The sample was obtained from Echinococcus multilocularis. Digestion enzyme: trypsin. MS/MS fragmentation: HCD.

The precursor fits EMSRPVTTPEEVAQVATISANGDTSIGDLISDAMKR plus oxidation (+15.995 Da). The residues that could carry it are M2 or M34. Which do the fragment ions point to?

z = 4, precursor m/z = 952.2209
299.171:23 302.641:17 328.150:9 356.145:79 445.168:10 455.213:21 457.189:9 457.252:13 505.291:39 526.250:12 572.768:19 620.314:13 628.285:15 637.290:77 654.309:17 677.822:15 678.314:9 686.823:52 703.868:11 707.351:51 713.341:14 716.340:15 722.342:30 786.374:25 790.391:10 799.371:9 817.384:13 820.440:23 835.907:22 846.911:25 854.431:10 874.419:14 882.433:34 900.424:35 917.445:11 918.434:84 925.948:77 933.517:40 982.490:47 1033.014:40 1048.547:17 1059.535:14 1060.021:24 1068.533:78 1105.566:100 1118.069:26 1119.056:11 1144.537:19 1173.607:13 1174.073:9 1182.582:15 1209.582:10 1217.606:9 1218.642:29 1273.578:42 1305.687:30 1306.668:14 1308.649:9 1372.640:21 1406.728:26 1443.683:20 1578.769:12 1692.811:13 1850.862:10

Localization to M2 is in line with b8+ at 918.434, y21++ at 1068.533 and y10+ at 1105.566; localization to M34 is not. The modification is on M2: EM[Oxidation]SRPVTTPEEVAQVATISANGDTSIGDLISDAMKR.

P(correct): 0.99
Fragment annotation:
int. VAQ: 299.171
int. TPE: 328.150
int. PEE: 356.145
int. PEEV: 455.213
int. TPEE: 457.189
y4+: 505.291
int. PEEVA: 526.250
b10++: 572.768
y5+: 620.314
b11-H2O++: 628.285
b11++: 637.290
int. PEEVAQ: 654.309
b12-H2O++: 677.822
b12-NH3++: 678.314
b12++: 686.823
y13++: 703.868
y6+: 707.351
b13-H2O++: 713.341
b6+: 716.340
b13++: 722.342
b14++: 786.374
b7-H2O+: 799.371
b7+: 817.384
y7+: 820.440
b15++: 835.907
y16++: 846.911
b8-CH4SO+: 854.431
y17++: 882.433
b8-H2O+: 900.424
y18-NH3++: 917.445
b8+: 918.434
y18++: 925.948
y8+: 933.517
y19++: 982.490
y20++: 1033.014
y9+: 1048.547
y21-H2O++: 1059.535
y21-NH3++: 1060.021
y21++: 1068.533
y10+: 1105.566
y22++: 1118.069
b10+: 1144.537
y24++: 1217.606
y11+: 1218.642
b11+: 1273.578
y12+: 1305.687
b12-CH4SO+: 1308.649
b12+: 1372.640
y13+: 1406.728
b13+: 1443.683
y15+: 1578.769
y16+: 1692.811
y18+: 1850.862